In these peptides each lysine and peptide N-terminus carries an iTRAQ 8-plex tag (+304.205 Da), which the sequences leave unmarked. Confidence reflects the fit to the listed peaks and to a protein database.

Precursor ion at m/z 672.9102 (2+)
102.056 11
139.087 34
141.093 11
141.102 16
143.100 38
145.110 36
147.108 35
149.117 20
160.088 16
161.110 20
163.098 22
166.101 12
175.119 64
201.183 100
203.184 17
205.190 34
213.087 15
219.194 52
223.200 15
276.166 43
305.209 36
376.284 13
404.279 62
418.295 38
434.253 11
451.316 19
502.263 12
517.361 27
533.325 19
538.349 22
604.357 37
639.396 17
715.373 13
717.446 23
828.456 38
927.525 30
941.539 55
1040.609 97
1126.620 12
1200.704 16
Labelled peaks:
175.119  y1
404.279  b1
941.539  y8
276.166  y2
828.456  y7
517.361  b2
715.373  y6
376.284  a1
502.263  y4
102.056  imm. E
Leading candidate: VIIVNPETR
Confidence in the match: very high, 99%
Modifications: only the fixed ones; Chemical formula: C53[13C]7H105N16[15N]O17; Theoretical neutral mass: 1343.8080 Da; Matched intensity: 28%; Observed mass: 1343.806 Da

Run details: Sample species: Acanthochromis polyacanthus. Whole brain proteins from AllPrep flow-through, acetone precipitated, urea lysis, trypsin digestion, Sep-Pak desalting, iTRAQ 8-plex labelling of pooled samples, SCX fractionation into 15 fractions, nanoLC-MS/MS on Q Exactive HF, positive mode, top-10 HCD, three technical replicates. Sample conditions: material: whole brain; time: juvenile, 5 weeks old; extract: protein, tryptic peptides, SCX fractionated; mixed channels: control and elevated CO2 (short-term, long-term, inter-generational) for sensitive and tolerant parental phenotypes. Peptides were generated by digestion with trypsin. Note that the instrument was Q Exactive HF.